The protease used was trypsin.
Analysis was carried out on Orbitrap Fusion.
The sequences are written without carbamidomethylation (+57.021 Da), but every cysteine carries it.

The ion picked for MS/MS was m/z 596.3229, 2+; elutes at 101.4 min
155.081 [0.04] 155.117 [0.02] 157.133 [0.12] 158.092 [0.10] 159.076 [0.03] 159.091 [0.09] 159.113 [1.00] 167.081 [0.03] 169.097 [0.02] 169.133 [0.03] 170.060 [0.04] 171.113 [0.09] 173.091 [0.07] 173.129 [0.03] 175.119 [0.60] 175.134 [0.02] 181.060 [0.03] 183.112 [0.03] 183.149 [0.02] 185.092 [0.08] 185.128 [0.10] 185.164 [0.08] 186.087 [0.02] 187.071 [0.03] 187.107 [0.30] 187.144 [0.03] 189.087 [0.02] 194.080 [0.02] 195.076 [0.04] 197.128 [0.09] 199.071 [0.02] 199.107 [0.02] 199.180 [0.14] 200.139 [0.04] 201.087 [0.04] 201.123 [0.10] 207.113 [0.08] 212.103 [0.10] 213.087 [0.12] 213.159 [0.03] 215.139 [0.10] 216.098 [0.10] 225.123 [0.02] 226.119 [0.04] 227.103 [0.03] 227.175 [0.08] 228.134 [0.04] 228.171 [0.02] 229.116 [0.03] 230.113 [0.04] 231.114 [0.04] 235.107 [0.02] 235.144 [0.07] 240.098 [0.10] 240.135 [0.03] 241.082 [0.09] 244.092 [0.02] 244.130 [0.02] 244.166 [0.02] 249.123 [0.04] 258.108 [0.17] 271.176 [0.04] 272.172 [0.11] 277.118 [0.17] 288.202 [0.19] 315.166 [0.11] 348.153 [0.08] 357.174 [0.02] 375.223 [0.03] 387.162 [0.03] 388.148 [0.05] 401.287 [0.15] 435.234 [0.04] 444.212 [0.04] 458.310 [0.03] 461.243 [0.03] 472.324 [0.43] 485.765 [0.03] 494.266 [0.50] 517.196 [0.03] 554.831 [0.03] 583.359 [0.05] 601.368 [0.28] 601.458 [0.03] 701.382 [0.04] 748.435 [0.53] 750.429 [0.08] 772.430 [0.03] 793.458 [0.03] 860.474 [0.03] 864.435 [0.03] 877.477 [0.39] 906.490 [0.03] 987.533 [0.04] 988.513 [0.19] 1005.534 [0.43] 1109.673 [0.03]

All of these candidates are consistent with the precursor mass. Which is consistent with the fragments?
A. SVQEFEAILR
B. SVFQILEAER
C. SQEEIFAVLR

A, i.e. SVQEFEAILR.

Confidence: almost certain
Assigned peaks: int(AI-CO) (157.133), y1-NH3+ (158.092), a2+ (159.113), b2-H2O+ (169.097), int(EA-CO) (173.091), y1+ (175.119), int(AI) (185.128), b2+ (187.107), int(IL-CO) (199.180), int(VQ-CO) (200.139), int(EA) (201.087), int(IL) (227.175), int(VQ) (228.134), int(QE-CO) (230.113), int(QE-H2O) (240.098), int(EF-CO) (249.123), int(QE) (258.108), y2-NH3+ (271.176), int(EF) (277.118), y2+ (288.202), b3+ (315.166), int(FEA) (348.153), int(VQE) (357.174), y3+ (401.287), b4+ (444.212), y4+ (472.324), y8-H2O++ (494.266), y5-H2O+ (583.359), y5+ (601.368), y6+ (748.435), y7+ (877.477), y8-H2O+ (987.533), y8-NH3+ (988.513), y8+ (1005.534)